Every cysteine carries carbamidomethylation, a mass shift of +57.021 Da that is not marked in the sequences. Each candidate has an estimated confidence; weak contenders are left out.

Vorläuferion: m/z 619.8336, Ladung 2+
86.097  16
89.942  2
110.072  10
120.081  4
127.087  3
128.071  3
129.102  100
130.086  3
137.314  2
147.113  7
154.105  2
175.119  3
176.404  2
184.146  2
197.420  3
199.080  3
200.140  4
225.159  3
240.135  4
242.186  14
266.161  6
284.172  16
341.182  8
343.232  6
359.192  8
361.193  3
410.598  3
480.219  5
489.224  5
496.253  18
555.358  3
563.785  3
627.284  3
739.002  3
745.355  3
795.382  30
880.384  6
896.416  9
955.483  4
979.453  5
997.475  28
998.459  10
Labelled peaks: y1 (147.113), y2 (284.172), y4 (496.253), y5 (627.284), y7 (795.382), y8 (896.416), y9 (997.475), b2 (242.186), b3 (343.232), b9 (955.483), y1-H2O (129.102), y1-NH3 (130.086), y2-H2O (266.161), y9-H2O (979.453), b2-NH3 (225.159), imm(L/I) (86.097), imm(H) (110.072)
First choice: IKTTPAMPDHK, probability 99%
Mods: none; Error: +3.0 ppm; Backbone bonds with an ion: 7 of 10; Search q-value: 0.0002; Measured neutral mass: 1237.653 Da; Residues whose order the peaks leave open: I1-K2, P5-A6, P8-D9

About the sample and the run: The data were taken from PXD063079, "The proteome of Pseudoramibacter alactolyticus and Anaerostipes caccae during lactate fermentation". Organisms in this study: Anaerostipes caccae and Pseudoramibacter alactolyticus. The proteins had been digested by trypsin. Spectra from Q Exactive, fragmentation method HCD.